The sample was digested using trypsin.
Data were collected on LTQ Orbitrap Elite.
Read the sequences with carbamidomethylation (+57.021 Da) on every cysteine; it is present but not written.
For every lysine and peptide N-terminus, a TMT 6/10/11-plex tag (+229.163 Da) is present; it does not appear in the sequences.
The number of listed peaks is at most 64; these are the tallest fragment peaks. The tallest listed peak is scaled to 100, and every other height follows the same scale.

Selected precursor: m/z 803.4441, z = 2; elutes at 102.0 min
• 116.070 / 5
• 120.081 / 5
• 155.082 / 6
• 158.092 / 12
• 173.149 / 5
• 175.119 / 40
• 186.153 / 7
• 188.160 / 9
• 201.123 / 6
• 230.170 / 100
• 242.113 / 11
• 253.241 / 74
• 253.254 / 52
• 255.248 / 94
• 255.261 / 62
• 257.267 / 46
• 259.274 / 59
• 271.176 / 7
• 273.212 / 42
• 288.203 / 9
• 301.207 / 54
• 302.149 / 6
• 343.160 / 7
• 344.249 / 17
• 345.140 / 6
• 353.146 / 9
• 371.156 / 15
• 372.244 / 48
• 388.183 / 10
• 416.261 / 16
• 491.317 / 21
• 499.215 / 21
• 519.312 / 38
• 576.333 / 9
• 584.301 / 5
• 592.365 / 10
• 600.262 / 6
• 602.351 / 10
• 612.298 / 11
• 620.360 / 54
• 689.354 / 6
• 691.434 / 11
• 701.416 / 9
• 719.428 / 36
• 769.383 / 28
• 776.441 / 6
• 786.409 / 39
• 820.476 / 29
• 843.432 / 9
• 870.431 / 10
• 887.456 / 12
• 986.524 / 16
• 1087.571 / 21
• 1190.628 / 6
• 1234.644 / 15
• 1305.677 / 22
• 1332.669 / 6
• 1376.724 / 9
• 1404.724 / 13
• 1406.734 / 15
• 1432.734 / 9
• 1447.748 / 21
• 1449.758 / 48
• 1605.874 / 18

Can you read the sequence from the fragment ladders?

Neutral mass 1604.874 Da (precursor m/z 803.4441, 2+).

y series, read from the C-terminus, beginning at water plus a proton (19.018):
y1 175.119: +156.101 = R
y2 288.203: +113.084 = L/I
y3 416.261: +128.058 = Q
y? 689.354: +273.093 = a mass that would fit S + W
y? 786.409: +97.055 = P
y? 887.456: +101.047 = T
y? 986.524: +99.068 = V
y? 1087.571: +101.047 = T
y? 1234.644: +147.073 = F
y? 1305.677: +71.033 = A
Subtracting the last y ion from MH+: 300.20 = A with the terminal +229.16

Reading from the N-terminal end, the b series starts at a proton (1.007):
b1 301.207: +300.200 = A with the terminal +229.16
b2 372.244: +71.037 = A
b3 519.312: +147.068 = F
b4 620.360: +101.048 = T
b5 719.428: +99.068 = V
b6 820.476: +101.048 = T
b? 1190.628: +370.152 = an unassigned stretch
Last b -> MH+ - H2O (whole peptide): 397.24 = an unassigned stretch

Result: AAFTVTP(273.093 Da)QLR, incomplete where a mass is shown. I and L are not distinguished.

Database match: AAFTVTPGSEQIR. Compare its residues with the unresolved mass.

The gap of 273.093 is GSE, calculated 273.096.
Calculated mass 1604.873 Da; observed 1604.874 Da.

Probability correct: 99%
Fragment ions: imm(F) 120.08, int(PG) 155.08, y1-NH3 158.09, y1 175.12, int(TV) 201.12, tag ion 230.17, int(PGS) 242.11, y2-NH3 271.18, a1 273.21, y2 288.20, b1 301.21, int(TPGS) 343.16, a2 344.25, int(SEQ) 345.14, int(PGSE) 371.16, b2 372.24, y3 416.26, a3 491.32, int(PGSEQ) 499.22, b3 519.31, a4 592.37, b4-H2O 602.35, int(PGSEQI) 612.30, b4 620.36, y6 689.35, a5 691.43, b5-H2O 701.42, b5 719.43, y7-NH3 769.38, y7 786.41, b6 820.48, y8-NH3 870.43, y8 887.46, y9 986.52, y10 1087.57, b10 1190.63, y11 1234.64, y12 1305.68, prec 1605.87